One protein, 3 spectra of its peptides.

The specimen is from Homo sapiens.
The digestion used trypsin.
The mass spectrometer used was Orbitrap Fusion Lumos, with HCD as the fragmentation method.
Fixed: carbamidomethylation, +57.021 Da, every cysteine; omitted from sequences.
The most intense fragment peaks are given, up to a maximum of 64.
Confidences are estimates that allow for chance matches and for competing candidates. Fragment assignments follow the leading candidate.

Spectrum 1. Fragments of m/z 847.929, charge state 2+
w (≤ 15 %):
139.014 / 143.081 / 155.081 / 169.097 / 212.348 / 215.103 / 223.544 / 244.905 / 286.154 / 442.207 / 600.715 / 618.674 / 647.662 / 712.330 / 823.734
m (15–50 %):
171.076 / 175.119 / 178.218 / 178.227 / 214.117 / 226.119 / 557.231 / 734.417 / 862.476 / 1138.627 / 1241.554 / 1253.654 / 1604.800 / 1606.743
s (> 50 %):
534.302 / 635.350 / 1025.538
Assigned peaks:
y1 175.119
b2 214.117
b4 442.207
y4 534.302
b5 557.231
y5 635.350
y6 734.417
y7 862.476
y8 1025.538
y9 1138.627
y10 1253.654
Plausible peptides:
1) VNNNDIYQVTPVYR (very strong, 99%)

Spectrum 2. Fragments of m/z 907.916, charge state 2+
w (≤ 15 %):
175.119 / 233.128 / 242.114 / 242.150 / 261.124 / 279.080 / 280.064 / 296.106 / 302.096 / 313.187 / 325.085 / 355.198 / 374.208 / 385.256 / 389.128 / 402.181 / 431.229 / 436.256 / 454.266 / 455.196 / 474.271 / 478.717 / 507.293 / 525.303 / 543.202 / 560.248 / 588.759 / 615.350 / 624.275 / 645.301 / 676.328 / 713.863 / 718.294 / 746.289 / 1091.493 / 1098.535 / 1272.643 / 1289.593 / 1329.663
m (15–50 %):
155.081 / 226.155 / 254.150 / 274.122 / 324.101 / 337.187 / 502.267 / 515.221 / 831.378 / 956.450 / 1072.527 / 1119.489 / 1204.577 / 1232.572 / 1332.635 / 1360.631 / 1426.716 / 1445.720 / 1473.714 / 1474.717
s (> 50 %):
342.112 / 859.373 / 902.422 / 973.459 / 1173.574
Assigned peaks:
int. LGA 242.150
int. ADD 302.096
y2-H2O 324.101
y2 342.112
int. LPY 374.208
int. GAIC 402.181
int. PYLG 431.229
y3 455.196
b9^2 478.717
int. PYLGA 502.267
b5 515.221
b10^2 560.248
int. PYLGAI 615.350
b12^2 645.301
a7 718.294
b7 746.289
a8 831.378
b8 859.373
y8 956.450
a10 1091.493
b10 1119.489
a11 1204.577
b11 1232.572
b12 1289.593
a13 1332.635
b13 1360.631
a14 1445.720
b14 1473.714
b14 isotope 1474.717
Plausible peptides:
1) GRADDCALPYLGAICY (very strong, 99%)

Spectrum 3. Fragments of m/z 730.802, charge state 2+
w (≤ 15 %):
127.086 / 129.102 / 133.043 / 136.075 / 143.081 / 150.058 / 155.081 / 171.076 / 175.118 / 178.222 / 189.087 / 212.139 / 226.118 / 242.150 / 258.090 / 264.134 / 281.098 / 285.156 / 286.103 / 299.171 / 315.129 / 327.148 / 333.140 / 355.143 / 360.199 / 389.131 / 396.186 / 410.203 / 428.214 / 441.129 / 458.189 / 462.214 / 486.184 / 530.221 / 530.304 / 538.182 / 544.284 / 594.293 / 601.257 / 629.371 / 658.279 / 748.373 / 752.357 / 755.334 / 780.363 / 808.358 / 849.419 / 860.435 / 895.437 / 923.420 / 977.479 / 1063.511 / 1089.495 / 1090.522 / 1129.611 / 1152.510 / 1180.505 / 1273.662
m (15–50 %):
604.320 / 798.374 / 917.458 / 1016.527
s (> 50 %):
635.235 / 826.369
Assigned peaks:
int. GP-CO 127.086
immonium C(cam) 133.043
y1 150.058
int. GP 155.081
int. AGP 226.118
int. PC 258.090
y2 281.098
int. PPC 355.143
int. PCM 389.131
y3 441.129
b9^2 462.214
int. PPCM 486.184
b4 530.221
y4 538.182
b5 601.257
y5 635.235
b6 658.279
b7 755.334
a8 798.374
b8-H2O 808.358
b8 826.369
b9 923.420
a11 1152.510
b11 1180.505
Plausible peptides:
1) ERDEAGPAPPCMM (very strong, 99%)

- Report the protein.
  Tubulointerstitial nephritis antigen-like (TINAGL1, Q9GZM7).

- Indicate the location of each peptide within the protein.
  GRADDCALPYLGAICY (57-72), ERDEAGPAPPCMM (299-311), VNNNDIYQVTPVYR (332-345).

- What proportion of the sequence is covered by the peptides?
  Out of 467 residues, 43; that is 9%.